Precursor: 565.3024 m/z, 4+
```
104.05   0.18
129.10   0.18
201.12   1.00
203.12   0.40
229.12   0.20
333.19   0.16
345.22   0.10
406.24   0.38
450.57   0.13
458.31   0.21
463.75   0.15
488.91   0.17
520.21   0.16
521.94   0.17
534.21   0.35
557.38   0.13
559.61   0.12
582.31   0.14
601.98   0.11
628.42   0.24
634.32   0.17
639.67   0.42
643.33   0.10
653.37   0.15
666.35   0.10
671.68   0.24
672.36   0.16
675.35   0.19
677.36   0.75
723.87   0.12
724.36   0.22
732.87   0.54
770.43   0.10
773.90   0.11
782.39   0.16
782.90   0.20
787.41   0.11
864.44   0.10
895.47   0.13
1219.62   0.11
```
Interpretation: DLLNLLERSYDDKRGHWK
Estimated probability: 90%
Runners-up: n/a
Calculated monoisotopic mass: 2257.1604 Da
Taxon: Acididesulfobacillus acetoxydans
Neutral mass: 2257.180 Da
Residues the ladder does not order: D1-L2, N4-D11, K13-H16, W17-K18
Interpreted peaks:
m/z 333.19: y2
m/z 406.24: y6^2
m/z 463.75: y7^2
m/z 639.67: y15^3
m/z 677.36: y16^3
m/z 229.12: b2
m/z 724.36: b12^2
m/z 129.10: y1-H2O
m/z 666.35: y5-NH3
m/z 201.12: a2

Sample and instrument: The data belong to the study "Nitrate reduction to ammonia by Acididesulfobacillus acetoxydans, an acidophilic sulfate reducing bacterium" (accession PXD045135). The sample originates from Acididesulfobacillus acetoxydans. Sample conditions: strain: DSM 29876; material: cells; medium: anoxic basal medium with glycerol and yeast extract; time: mid-exponential phase; treatment: sulfate as electron acceptor (20 mM sulfate). Digestion enzyme: trypsin. The fragmentation method was HCD, and the measurements were made on Orbitrap Exploris 480.